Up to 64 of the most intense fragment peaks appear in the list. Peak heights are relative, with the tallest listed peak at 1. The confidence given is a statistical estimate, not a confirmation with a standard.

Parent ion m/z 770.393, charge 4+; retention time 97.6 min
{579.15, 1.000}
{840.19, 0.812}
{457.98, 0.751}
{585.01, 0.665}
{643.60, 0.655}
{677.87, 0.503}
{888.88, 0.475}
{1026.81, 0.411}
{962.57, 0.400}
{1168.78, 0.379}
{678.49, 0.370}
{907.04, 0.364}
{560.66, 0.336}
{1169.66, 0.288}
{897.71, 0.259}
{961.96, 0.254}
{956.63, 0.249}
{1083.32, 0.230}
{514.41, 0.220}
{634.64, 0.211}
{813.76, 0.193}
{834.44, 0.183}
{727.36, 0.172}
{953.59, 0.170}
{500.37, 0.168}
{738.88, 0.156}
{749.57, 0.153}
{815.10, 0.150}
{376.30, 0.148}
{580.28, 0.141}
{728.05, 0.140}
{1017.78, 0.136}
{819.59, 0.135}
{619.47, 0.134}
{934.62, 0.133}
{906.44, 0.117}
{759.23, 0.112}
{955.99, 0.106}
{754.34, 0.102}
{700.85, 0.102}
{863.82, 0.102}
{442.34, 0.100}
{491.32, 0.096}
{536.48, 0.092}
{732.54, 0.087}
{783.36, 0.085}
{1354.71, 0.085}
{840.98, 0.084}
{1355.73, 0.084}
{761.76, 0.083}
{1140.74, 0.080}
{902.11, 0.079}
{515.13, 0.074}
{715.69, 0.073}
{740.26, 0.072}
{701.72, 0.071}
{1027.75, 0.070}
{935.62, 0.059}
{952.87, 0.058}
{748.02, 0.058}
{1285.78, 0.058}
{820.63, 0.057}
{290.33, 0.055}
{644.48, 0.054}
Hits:
#1 (tmt)-VLHYGDLEES(fo)PQGEVPHDSLQDK(tmt): probable
PTMs: a TMT 6/10/11-plex tag on the N-terminus, formylation on S10 and a TMT 6/10/11-plex tag on K23 | Formula: C129[13C]8H210N32[15N]2O46 | Monoisotopic mass: 3077.5348 Da | Explained intensity: 65% | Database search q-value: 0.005 | Protein match: Engulfment and cell motility protein 1 (ELMO1, Q92556) | Protein's organism: Homo sapiens | Observed mass: 3077.543 Da | Stretches of unproven order: V1-L2, Y4-G5, G13-E14
Peak identities:
{579.15, 1.000} (b8 2+ or b3)
{840.19, 0.812} (y13 2+)
{457.98, 0.751} (b6 2+)
{585.01, 0.665} (y8 2+)
{643.60, 0.655} (b9 2+)
{677.87, 0.503} (unassigned)
{888.88, 0.475} (unassigned)
{1026.81, 0.411} (y16 2+)
{962.57, 0.400} (unassigned)
{1168.78, 0.379} (y8)
{678.49, 0.370} (unassigned)
{907.04, 0.364} (unassigned)
{560.66, 0.336} (y13 3+)
{1169.66, 0.288} (y8 13C)
{897.71, 0.259} (y14 2+ or b14-H2O 2+)
{961.96, 0.254} (y15 2+)
{956.63, 0.249} (unassigned)
{1083.32, 0.230} (y17 2+)
{514.41, 0.220} (b7 2+)
{634.64, 0.211} (unassigned)
{813.76, 0.193} (b12 2+)
{834.44, 0.183} (y20 3+)
{727.36, 0.172} (y11 2+)
{953.59, 0.170} (unassigned)
{500.37, 0.168} (unassigned)
{738.88, 0.156} (unassigned)
{749.57, 0.153} (b11 2+)
{815.10, 0.150} (unassigned)
{376.30, 0.148} (y1)
{580.28, 0.141} (unassigned)
{728.05, 0.140} (unassigned)
{1017.78, 0.136} (unassigned)
{819.59, 0.135} (y5)
{619.47, 0.134} (y3)
{934.62, 0.133} (y6)
{906.44, 0.117} (b14 2+)
{759.23, 0.112} (unassigned)
{955.99, 0.106} (b15 2+)
{754.34, 0.102} (b18 3+)
{700.85, 0.102} (b10 2+)
{863.82, 0.102} (unassigned)
{442.34, 0.100} (b2)
{491.32, 0.096} (y2)
{536.48, 0.092} (y7 2+)
{732.54, 0.087} (y4)
{783.36, 0.085} (unassigned)
{1354.71, 0.085} (unassigned)
{840.98, 0.084} (unassigned)
{1355.73, 0.084} (unassigned)
{761.76, 0.083} (unassigned)
{1140.74, 0.080} (y18 2+)
{902.11, 0.079} (b22 3+)
{515.13, 0.074} (unassigned)
{715.69, 0.073} (unassigned)
{740.26, 0.072} (b11-H2O 2+)
{701.72, 0.071} (unassigned)
{1027.75, 0.070} (unassigned)
{935.62, 0.059} (y6 13C)
{952.87, 0.058} (y15-H2O 2+)
{748.02, 0.058} (unassigned)
{1285.78, 0.058} (unassigned)
{820.63, 0.057} (y5 13C)
{290.33, 0.055} (b3 2+)
{644.48, 0.054} (unassigned)

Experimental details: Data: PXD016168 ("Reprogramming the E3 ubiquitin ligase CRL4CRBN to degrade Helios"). The origin of the sample is Homo sapiens. Sample conditions: run type: fraction series; strain: Jurkat; material: cells; health: T-cell acute lymphoblastic leukemia cell line; time: 4 hours; tmt channels: vehicle (DMSO) x3, ALV1 1 µM, ALV2 1 µM; fraction: 12. Protease for the digest: trypsin. Measured on Orbitrap Fusion Lumos (CID). Expect fragment mass errors of up to 0.5 m/z.